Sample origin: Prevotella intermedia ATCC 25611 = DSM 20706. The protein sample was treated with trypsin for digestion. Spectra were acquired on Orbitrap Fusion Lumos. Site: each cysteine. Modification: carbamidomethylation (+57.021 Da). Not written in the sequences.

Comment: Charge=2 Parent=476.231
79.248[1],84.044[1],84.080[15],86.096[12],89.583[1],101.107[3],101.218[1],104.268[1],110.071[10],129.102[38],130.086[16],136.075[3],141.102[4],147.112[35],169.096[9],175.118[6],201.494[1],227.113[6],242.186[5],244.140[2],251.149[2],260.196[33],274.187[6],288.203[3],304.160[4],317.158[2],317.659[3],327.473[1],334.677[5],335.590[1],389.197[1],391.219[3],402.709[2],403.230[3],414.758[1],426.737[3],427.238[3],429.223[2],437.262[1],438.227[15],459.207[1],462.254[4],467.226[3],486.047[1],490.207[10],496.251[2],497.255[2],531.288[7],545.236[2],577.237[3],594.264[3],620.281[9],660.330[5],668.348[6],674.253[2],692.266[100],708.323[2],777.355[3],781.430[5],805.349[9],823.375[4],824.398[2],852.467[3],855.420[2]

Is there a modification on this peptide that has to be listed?
No reportable modification.

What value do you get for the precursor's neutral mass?
Taking the proton mass 1.00728 off the m/z and then multiplying by 2 gives 950.447 Da.

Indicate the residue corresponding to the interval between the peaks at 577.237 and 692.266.
The residue mass of aspartate (D) is 115.027, which matches the gap of 115.029.

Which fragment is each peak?
147.11 = y1 | 260.20 = y2 | 462.25 = y4 | 708.32 = y6 | 244.14 = b2 | 490.21 = b4 | 577.24 = b5 | 692.27 = b6 | 805.35 = b7 | 129.10 = y1-18 | 130.09 = y1-17 | 242.19 = y2-18 | 227.11 = b2-17 | 674.25 = b6-18 | 777.36 = a7 | 467.23 = parent-18(2+) | 84.08 = imm K-17 | 86.10 = imm L/I | 101.11 = imm K

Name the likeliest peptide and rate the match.
SRMDSDLK (99%)

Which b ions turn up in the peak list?
b2, b4, b5, b6 and b7.

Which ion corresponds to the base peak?
The peak at m/z 692.266 belongs to b6, i.e. the first 6 residues (SRMDSD), charge 1+.

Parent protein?
Uncharacterized protein (CUB97_09345, A0A2M8MB78), residues 155 to 162.

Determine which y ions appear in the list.
y1, y2, y4 and y6.